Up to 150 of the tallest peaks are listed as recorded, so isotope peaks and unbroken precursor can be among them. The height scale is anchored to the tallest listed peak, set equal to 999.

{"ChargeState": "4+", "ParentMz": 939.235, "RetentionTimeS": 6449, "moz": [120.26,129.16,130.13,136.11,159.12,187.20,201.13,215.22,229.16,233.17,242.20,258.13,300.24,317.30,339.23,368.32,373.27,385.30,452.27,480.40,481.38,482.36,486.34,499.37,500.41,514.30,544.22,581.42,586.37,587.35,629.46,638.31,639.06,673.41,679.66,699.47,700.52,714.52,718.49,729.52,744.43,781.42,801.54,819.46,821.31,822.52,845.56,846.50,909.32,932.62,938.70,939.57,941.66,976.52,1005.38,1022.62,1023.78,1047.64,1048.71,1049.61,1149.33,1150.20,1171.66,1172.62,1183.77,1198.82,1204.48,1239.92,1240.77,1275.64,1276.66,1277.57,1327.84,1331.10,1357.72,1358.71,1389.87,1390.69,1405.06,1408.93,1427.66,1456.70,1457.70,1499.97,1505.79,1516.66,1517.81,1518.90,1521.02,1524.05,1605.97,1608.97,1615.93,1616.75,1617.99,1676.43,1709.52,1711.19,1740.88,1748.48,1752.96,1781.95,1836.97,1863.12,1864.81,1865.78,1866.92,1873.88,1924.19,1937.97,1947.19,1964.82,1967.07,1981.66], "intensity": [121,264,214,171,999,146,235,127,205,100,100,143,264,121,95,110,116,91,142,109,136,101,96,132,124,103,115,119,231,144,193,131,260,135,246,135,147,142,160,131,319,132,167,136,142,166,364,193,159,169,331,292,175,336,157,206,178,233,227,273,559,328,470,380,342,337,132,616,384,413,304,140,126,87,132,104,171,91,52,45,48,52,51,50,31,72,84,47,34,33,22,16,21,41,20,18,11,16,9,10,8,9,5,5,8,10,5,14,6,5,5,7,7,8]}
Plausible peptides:
#1 LGSDIKLEDSLWVSLTDQHVQ[Deamidated]LPMAMTAENLAVK | tentative, 60%
#2 LGSDIKLEDSLWVSLTDQ[Deamidated]HVQLPMAMTAENLAVK | doubtful, 30%
#3 anything else | doubtful, 10%
Positional isomers that this scan does not fully resolve.
Source protein: 3-ketoacyl-CoA thiolase, mitochondrial (ACAA2, P42765)
Protein positions: 138-171
Species: Homo sapiens
Measured neutral mass: 3752.911 Da
Assignments for the first candidate: y1-H2O (129.16) | W immonium (159.12) | b4²⁺ (187.20) | y2-NH3 (229.16) | b3 (258.13) | y3-NH3 (300.24) | y3 (317.30) | b4 (373.27) | b5 or b9²⁺ (486.34) | y5 (544.22) | b11²⁺ or a6 (586.37) | y12²⁺ (638.31) | y6 (673.41) | b12²⁺ (679.66) | a7 (699.47) | y7 (744.43) | y8 (845.56) | y8+i (846.50) | y17-H2O²⁺ (932.62) | y17²⁺ (941.66) | y9 (976.52) | y10 (1047.64) | y19²⁺ (1049.61) | y21²⁺ (1149.33) | b11 (1171.66) | b11+i (1172.62) | b21²⁺ (1183.77) | y22²⁺ (1198.82) | b22²⁺ (1239.92) | y12 (1275.64) | y12+i (1276.66) | b12 (1357.72) | b12+i (1358.71) | b25²⁺ (1389.87) | b13 (1456.70) | b13+i (1457.70) | y14 (1517.81) | y14+i (1518.90) | b29²⁺ (1605.97) | y15 (1616.75)

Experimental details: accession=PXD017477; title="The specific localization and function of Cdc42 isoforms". Sample: Homo sapiens. The sample: strain: HEK; material: cell lysate; extract: GFP-Trap immunoprecipitation, on-bead trypsin/LysC digest; time: 2 days after transfection. Protein digestion was performed with trypsin. Fragment spectra were generated by HCD and measured on Orbitrap Fusion. Fragment tolerance: 0.5 m/z.